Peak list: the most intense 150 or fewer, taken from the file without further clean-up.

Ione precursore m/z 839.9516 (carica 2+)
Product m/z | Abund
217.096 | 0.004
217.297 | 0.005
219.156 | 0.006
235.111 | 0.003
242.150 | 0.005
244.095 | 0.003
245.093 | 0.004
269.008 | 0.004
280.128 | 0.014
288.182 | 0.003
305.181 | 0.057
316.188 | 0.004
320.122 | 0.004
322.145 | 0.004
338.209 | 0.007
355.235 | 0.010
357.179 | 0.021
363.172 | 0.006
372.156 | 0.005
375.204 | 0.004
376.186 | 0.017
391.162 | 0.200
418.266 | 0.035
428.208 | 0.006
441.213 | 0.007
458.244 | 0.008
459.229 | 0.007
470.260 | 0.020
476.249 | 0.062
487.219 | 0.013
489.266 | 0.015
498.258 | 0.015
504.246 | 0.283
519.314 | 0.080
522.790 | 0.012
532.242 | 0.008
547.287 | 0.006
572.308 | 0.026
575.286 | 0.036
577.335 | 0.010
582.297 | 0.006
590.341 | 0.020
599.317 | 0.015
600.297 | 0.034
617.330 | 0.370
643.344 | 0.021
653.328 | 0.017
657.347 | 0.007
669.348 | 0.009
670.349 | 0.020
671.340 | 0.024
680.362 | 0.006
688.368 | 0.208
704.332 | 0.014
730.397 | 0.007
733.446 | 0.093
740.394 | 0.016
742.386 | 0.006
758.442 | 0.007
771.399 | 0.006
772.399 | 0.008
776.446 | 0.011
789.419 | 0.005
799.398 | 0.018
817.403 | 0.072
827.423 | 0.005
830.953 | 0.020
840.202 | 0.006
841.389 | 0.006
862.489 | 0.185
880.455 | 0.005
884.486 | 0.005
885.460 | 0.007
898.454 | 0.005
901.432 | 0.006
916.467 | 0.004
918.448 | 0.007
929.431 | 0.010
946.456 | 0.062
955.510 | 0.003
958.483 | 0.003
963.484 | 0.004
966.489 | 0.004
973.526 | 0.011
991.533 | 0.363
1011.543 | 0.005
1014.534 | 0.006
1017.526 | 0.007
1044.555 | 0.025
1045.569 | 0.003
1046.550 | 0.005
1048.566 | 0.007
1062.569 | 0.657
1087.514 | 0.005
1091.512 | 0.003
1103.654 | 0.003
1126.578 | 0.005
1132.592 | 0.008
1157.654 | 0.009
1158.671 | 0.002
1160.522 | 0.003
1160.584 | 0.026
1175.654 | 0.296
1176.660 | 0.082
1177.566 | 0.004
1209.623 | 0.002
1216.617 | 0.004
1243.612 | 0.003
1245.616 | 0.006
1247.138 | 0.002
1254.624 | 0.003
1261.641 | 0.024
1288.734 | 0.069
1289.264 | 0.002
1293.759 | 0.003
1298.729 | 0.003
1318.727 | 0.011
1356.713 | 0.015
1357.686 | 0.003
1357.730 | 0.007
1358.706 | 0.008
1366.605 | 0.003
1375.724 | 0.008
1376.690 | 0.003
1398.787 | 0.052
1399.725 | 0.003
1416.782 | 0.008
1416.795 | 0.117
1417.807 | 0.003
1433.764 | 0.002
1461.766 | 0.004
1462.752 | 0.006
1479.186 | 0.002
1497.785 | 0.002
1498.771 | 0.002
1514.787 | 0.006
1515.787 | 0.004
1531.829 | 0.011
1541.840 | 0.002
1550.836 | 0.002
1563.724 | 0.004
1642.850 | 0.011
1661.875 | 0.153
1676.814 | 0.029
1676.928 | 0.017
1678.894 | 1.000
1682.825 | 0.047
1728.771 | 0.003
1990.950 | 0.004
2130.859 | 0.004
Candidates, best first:
1) FDQLLAEEK[+86.0368]TISAK, 90%
Mods: hydroxyisobutyrylation on K9
Chemical formula: C75H123N17O26
Matched intensity: 83%
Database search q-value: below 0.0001
Protein match: Myosin-9 (Myh9, Q8VDD5)
Position in protein: 1446-1459
Observed mass: 1677.889 Da
Residues whose order the peaks leave open: S12-K14
Peak assignments: {"242.15": "internal QL", "244.10": "internal DQ", "245.09": "b2-H2O", "305.18": "y3", "316.19": "internal K[+86.0368]T", "355.24": "internal QLL", "357.18": "internal DQL", "391.16": "b3", "418.27": "y4", "470.26": "internal DQLL", "476.25": "a4", "487.22": "b4-NH3", "504.25": "b4", "519.31": "y5", "599.32": "b5-H2O", "617.33": "b5", "671.34": "b6-NH3", "688.37": "b6", "733.45": "y6", "789.42": "a7", "799.40": "b7-H2O", "817.40": "b7", "862.49": "y7", "929.43": "b8-NH3", "946.46": "b8", "973.53": "y8-H2O", "991.53": "y8", "1044.56": "y9-H2O", "1062.57": "y9", "1132.59": "a9", "1160.58": "b9", "1175.65": "y10", "1176.66": "y10 M+1", "1243.61": "b10-H2O", "1261.64": "b10", "1288.73": "y11", "1356.71": "b11-H2O", "1357.69": "b11-NH3", "1398.79": "y12-H2O", "1416.80": "y12", "1417.81": "y12 M+1", "1514.79": "b13-H2O", "1515.79": "b13-H2O M+1", "1531.83": "y13", "1678.89": "p"}

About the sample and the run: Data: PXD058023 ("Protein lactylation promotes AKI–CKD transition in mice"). organism=Mus musculus. Sample details: material: kidney. The digestion used trypsin. For these measurements the instrument was timsTOF Pro. Note that fragments of known charge are reported as if singly charged.